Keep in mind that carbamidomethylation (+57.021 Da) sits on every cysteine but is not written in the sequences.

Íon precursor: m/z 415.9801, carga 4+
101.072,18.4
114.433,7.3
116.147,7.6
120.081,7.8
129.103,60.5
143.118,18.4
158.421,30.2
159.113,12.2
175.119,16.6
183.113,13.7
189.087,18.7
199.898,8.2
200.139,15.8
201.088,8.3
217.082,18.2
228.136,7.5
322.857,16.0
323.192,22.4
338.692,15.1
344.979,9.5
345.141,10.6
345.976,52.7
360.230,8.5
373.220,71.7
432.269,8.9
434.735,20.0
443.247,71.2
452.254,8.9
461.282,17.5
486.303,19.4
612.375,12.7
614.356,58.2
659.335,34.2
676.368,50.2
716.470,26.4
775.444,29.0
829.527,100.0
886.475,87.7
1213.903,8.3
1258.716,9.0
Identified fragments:
mz,ion
175.119,y1 +R
360.230,y3 +GK
461.282,y4 +T
676.368,y6 +TN
338.692,y6^2
775.444,y7 +V
452.254,y8^2 +Q
659.335,b7
886.475,b9 +VQ
443.247,y8-18^2
434.735,b9-18^2
101.072,imm Q
Rank 1: DGKVTASVQVTNTGKR (good)
Elemental formula: C68H121N23O25
Matched intensity: 36%
Bond coverage: 7 of 15
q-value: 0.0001
Protein: Periplasmic beta-glucosidase (bglX, P33363)
Protein positions: 666-681
Organism: Escherichia coli

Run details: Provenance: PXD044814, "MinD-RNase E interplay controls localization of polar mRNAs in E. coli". The sample was taken from Escherichia coli. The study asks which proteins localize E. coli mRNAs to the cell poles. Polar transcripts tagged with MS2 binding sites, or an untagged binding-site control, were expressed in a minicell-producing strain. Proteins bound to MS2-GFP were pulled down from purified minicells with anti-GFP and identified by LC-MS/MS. Experimental condition: strain: chi1488 (minicell-producing); material: minicells (cell poles); extract: anti-GFP pull-down of MS2-GFP-bound RNA, on-bead tryptic digest. Proteolysis: trypsin. Instrument for these spectra: Q Exactive Plus. Peaks come from MaxQuant's processed lists, in which most multiply charged fragments are given as 1+.